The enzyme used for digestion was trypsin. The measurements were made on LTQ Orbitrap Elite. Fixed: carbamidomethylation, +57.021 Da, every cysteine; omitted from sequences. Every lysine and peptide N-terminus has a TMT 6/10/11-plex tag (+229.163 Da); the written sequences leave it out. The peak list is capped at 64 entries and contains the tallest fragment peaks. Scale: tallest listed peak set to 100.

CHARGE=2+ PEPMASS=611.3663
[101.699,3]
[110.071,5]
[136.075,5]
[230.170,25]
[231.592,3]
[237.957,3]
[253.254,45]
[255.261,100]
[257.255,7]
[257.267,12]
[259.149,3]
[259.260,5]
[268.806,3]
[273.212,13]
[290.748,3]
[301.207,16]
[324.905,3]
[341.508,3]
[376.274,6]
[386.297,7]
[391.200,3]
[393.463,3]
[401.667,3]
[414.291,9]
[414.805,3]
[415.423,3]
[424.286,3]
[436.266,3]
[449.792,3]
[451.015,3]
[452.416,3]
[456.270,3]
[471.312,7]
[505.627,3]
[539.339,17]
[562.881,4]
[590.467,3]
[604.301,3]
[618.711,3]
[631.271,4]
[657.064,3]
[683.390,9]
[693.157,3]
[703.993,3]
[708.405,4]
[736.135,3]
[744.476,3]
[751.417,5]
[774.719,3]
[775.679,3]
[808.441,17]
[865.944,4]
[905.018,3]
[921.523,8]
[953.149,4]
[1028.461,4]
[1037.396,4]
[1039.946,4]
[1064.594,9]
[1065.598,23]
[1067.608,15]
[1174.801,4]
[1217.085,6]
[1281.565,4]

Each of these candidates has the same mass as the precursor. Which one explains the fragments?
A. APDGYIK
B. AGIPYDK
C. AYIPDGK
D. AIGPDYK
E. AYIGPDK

The answer is D. In terms of matched b and y ions, the counts are 3 for A, 5 for B, 3 for C, 9 for D and 3 for E.

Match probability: 0.95
Identified fragments: y1 +K = 376.274 | y2 +Y = 539.339 | y4 +PD = 751.417 | y5 +G = 808.441 | y6 +I = 921.523 | b1 +A = 301.207 | b2 +I = 414.291 | b3 +G = 471.312 | b5 +PD = 683.390 | a1 = 273.212 | a2 = 386.297 | imm(Y) = 136.075 | cleaved tag = 230.170